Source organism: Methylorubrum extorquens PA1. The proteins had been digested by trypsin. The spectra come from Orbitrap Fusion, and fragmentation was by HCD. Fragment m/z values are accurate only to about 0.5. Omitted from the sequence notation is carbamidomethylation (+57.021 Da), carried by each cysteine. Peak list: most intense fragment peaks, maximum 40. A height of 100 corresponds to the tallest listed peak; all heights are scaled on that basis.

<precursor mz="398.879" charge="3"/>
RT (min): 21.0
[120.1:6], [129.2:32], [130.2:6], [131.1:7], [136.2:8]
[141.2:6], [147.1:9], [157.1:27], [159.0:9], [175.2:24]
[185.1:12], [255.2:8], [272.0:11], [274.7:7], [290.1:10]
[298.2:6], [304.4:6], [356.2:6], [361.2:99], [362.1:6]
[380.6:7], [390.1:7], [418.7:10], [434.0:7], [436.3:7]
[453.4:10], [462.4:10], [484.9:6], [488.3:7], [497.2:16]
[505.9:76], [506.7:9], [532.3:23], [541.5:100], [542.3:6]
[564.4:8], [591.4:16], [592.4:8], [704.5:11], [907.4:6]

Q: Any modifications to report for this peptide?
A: No, none.

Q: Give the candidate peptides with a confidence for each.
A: IASSDINYRR 99%

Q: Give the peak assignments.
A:
- y9(2+), 541.5
- y5(2+), 361.2
- y8(2+), 505.9
- a2 or y1-H2O, 157.1
- y1, 175.2
- y9-H2O(2+), 532.3
- y4-NH3, 591.4
- b2, 185.1
- b3, 272.0
- y7(2+), 462.4
- y6(2+), 418.7
- y7-H2O(2+), 453.4
- immonium Y, 136.2